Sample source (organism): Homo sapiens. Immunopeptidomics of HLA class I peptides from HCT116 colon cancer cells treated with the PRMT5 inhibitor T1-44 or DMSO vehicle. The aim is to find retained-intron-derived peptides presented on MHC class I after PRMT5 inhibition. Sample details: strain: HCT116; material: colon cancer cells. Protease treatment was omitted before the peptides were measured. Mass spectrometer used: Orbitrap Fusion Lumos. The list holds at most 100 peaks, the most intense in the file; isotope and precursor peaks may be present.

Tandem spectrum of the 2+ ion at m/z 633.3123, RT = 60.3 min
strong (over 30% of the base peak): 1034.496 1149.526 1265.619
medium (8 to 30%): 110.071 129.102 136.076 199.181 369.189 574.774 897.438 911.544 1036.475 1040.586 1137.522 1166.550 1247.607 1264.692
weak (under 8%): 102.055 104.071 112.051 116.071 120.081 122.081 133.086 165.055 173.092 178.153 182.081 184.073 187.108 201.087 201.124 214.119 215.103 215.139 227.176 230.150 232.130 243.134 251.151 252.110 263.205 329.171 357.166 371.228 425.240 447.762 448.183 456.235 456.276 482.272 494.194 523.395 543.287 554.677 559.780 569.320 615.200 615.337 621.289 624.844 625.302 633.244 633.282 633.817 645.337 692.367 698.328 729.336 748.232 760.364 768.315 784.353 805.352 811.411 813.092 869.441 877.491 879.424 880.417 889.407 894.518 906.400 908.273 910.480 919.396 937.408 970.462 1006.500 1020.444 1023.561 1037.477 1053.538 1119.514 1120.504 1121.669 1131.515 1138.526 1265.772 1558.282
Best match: KTFEDYLHNV, secure, 99%
Mods: none; Explained intensity: 48%; From protein: Insulin receptor (INSR, P06213); Taxon: Homo sapiens; Neutral mass: 1264.610 Da
Assigned peaks: 1265.619 = prec, 1034.496 = b8, 1137.522 = y9, 897.438 = b7, 1036.475 = y8, 369.189 = y3, 110.071 = H immonium, 574.774 = b9^2+, 136.076 = Y immonium, 1131.515 = b9-NH3, 889.407 = y7, 232.130 = y2, 120.081 = F immonium, 230.150 = b2, 621.289 = b5, 760.364 = y6, 645.337 = y5, 1119.514 = y9-H2O, 1006.500 = a8, 1120.504 = y9-NH3, 869.441 = a7, 879.424 = b7-H2O, 215.103 = y2-NH3, 880.417 = b7-NH3, 102.055 = E immonium, 1037.477 = y8 13C, 482.272 = y4, 1138.526 = y9 13C, 784.353 = b6, 214.119 = y2-H2O